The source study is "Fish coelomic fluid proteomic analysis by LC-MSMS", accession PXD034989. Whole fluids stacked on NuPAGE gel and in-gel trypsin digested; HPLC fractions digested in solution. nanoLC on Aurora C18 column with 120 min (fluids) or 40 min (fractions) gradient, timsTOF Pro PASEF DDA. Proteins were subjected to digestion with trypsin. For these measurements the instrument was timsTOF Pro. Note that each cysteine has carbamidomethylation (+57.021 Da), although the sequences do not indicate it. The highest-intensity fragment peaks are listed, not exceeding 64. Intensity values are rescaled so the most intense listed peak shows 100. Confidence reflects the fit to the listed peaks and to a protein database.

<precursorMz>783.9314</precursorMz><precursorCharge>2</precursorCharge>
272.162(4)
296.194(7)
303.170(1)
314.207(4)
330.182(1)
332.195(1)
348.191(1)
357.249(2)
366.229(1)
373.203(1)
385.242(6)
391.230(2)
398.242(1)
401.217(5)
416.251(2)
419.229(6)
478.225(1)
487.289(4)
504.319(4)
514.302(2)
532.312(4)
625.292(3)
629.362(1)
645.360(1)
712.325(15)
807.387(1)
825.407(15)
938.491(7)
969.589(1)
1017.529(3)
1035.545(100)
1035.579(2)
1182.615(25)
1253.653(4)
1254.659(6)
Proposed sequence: LSLAFPIISFSSER
Probability: 99%
Mods: none; Theoretical neutral mass: 1565.8453 Da; Mass error: +1.9 ppm; Share of listed intensity explained: 91%; Cleavages seen: 8 of 13; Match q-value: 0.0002; Neutral mass: 1565.848 Da
Annotation: y_9 at 1035.545, y_10 at 1182.615, y_7 at 825.407, y_6 at 712.325, b_3-H2O at 296.194, y_8 at 938.491, int(SLAF) at 419.229, b_4 at 385.242, y_11 isotope at 1254.659, a_5 at 504.319, int(SLA) at 272.162, b_5 at 532.312, y_11 at 1253.653, b_3 at 314.207, y_5 at 625.292, y_9-H2O at 1017.529, a_4 at 357.249, b_5-H2O at 514.302, int(LAF) at 332.195, int(PIISFS) at 645.360, b_6 at 629.362, y_4 at 478.225, int(ISF) at 348.191, int(ISF-H2O) at 330.182